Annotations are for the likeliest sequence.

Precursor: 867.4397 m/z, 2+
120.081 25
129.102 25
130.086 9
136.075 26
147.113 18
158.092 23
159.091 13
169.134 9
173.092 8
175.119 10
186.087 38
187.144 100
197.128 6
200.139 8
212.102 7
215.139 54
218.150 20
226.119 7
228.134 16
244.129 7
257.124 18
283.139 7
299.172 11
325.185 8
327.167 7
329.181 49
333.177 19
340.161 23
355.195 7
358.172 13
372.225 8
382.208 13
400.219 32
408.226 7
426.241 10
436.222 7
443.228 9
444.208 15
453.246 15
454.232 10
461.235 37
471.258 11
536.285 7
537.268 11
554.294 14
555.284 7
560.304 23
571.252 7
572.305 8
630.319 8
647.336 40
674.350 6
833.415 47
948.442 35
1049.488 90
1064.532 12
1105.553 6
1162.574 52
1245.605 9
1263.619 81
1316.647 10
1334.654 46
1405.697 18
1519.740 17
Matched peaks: 129.102: y1-H2O; 130.086: y1-NH3; 147.113: y1; 158.092: internal NA-CO; 159.091: imm. W; 173.092: internal AT; 186.087: internal NA; 187.144: a2; 197.128: b2-H2O; 200.139: y2-H2O; 215.139: b2; 218.150: y2; 226.119: internal AAT-H2O; 228.134: internal LN; 244.129: internal AAT; 257.124: internal NAA; 299.172: internal LNA; 329.181: b3; 333.177: y3; 358.172: internal NAAT; 372.225: a4; 382.208: b4-H2O; 400.219: b4; 443.228: y4-H2O; 444.208: y4-NH3; 453.246: b5-H2O; 454.232: b5-NH3; 461.235: y4; 471.258: b5; 554.294: b6-H2O; 560.304: y5; 572.305: b6; 647.336: y6; 833.415: y7; 948.442: y8; 1049.488: y9; 1162.574: y10; 1245.605: y11-H2O; 1263.619: y11; 1316.647: y12-H2O; 1334.654: y12; 1405.697: y13; 1519.740: y14
Top hit: TLNAATLTDWSVQDAK
ID confidence: 0.99
Modifications: none
Formula: C75H120N20O27
Calculated monoisotopic mass: 1732.8632 Da
Precursor error: +1.0 ppm
Share of listed intensity explained: 84%
Bonds covered: 14 of 15
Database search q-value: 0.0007

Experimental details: The sample was digested using trypsin. The fragmentation method was HCD, and the measurements were made on Q Exactive HF.